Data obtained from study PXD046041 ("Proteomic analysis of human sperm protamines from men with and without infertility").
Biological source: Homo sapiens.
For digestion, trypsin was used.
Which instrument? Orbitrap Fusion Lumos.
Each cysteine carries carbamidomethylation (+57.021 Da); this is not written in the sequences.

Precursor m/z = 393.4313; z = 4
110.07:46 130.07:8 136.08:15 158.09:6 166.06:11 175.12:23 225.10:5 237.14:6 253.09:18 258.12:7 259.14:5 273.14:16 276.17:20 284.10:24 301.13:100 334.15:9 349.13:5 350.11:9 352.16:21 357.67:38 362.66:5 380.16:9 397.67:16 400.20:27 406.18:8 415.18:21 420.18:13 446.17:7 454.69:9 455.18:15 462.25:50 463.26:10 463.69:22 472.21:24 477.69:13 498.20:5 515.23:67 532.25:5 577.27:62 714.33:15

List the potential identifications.
  YHVDINDHDWTR - 99%

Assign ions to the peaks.
m/z 301.13: b2+
m/z 515.23: b4+
m/z 577.27: y4+
m/z 462.25: y3+
m/z 110.07: immonium H
m/z 357.67: y5++
m/z 400.20: b3+
m/z 472.21: y7++
m/z 175.12: y1+
m/z 463.69: y7-NH3++
m/z 352.16: internal HVD
m/z 415.18: y6++
m/z 276.17: y2+
m/z 253.09: internal DH
m/z 273.14: a2+
m/z 136.08: immonium Y
m/z 714.33: y5+
m/z 406.18: y6-H2O++
m/z 258.12: b4++
m/z 237.14: internal HV
m/z 158.09: y1-NH3+
m/z 259.14: y2-NH3+
m/z 225.10: internal DH-CO

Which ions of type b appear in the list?
b2, b3 and b4.

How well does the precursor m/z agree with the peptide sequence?
0.0 ppm, based on a calculated m/z of 393.4313.